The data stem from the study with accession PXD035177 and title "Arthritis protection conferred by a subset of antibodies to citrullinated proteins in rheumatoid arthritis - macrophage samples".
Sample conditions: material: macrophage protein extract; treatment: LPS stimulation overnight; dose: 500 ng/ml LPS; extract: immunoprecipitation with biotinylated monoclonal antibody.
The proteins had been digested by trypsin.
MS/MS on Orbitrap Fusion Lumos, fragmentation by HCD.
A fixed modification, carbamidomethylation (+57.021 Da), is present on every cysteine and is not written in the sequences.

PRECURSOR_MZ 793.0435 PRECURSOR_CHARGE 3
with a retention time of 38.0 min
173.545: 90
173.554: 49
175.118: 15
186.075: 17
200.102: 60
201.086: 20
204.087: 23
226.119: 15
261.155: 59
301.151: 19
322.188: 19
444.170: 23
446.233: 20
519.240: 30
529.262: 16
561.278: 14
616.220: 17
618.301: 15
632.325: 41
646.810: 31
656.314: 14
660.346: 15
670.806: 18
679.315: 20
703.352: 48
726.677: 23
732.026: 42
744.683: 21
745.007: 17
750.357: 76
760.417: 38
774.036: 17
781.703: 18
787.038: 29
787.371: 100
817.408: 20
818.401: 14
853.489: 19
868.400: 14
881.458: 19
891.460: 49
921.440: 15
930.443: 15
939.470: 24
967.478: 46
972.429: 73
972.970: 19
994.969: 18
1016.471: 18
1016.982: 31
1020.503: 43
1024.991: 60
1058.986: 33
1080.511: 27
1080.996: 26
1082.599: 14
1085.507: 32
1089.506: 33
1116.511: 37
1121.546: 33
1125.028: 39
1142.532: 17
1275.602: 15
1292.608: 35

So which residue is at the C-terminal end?
Residue: lysine (K).

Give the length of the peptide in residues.
Peptide length = 22 residues.

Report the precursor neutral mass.
2376.109 Da = 3 × (m/z − 1.00728).

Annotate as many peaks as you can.
261.16 y2, 519.24 y4, 632.33 y5, 760.42 y6, 891.46 y7, 446.23 y7++, 1020.50 y8, 1121.55 y9, 561.28 y9++, 618.30 y10++, 1292.61 y11, 646.81 y11++, 703.35 y12++, 817.41 y14++, 881.46 y15++, 967.48 y17++, 1024.99 y18++, 1089.51 y19++, 726.68 y19+++, 1125.03 y20++, 750.36 y20+++, 774.04 y21+++, 200.10 b3, 444.17 b5, 616.22 b7, 972.43 b10, 1085.51 b11, 1142.53 b12, 679.32 b14++, 1058.99 b20++, 1016.47 y18-NH3++, 1080.51 y19-H2O++, 1081.00 y19-NH3++, 1116.51 y20-NH3++, 670.81 b14-NH3++, 921.44 b18-NH3++, 787.04 prec-H2O+++, 787.37 prec-NH3+++, 201.09 internal-AE, 301.15 internal-GDK, 1016.98 y18-NH3++ isotope

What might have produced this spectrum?
* GAAEDGDKLDIGNTEMKLEENK (confident)